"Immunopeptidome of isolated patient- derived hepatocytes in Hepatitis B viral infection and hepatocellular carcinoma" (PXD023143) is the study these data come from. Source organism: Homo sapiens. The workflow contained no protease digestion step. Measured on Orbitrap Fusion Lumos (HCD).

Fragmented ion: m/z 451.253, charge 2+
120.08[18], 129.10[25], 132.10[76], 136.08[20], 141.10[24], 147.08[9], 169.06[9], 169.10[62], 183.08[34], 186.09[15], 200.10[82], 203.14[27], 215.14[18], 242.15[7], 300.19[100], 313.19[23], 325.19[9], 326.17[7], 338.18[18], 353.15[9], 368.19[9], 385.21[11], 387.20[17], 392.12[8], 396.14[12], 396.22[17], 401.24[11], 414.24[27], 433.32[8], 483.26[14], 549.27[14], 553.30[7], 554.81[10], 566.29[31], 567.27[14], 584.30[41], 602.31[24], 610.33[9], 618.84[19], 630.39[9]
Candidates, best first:
1. AQLTSTPAI [0.99]
Chemical formula: C39H68N10O14; Cleavages seen: 7 of 8; From protein: Pre-mRNA-processing factor 40 homolog A (PRPF40A, O75400); Species: Homo sapiens; Measured neutral mass: 900.491 Da; Order taken from the database: A1-Q2
Identified fragments:
- y1, 132.10
- int(PA-CO), 141.10
- int(PA), 169.10
- b2-NH3, 183.08
- b2, 200.10
- y2, 203.14
- int(LT), 215.14
- int(QL), 242.15
- y3, 300.19
- b3, 313.19
- b4-H2O, 396.22
- y4, 401.24
- b4, 414.24
- b5-H2O, 483.26
- b6-H2O, 584.30
- b6, 602.31